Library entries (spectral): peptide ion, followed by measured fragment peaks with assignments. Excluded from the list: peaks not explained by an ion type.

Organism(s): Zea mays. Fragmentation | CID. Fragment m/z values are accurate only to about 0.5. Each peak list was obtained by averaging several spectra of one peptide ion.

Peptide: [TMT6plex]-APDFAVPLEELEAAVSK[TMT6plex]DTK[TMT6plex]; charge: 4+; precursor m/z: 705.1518
(301.4 676)(b1+) (370.3 518)(a2+)
(376.3 737)(y1+) (475.6 5659)(y4++)
(477.4 874)(y2+) (518.9 2791)(y5++)
(568.6 1660)(y6++) (574.4 2617)(y3-H2O+)
(592.3 4373)(y3+) (593.5 1188)(y3+ iso1)
(604.0 733)(y7++) (663.5 4314)(y14+++)
(731.3 727)(b5+) (806.5 5493)(b13++)
(830.5 10000)(b6+) (841.8 8389)(b14++)
(891.4 9268)(b15++) (934.8 8589)(b16++)
(994.6 1838)(y14++) (1040.4 637)(b8+)
Confidence: very strong, 99%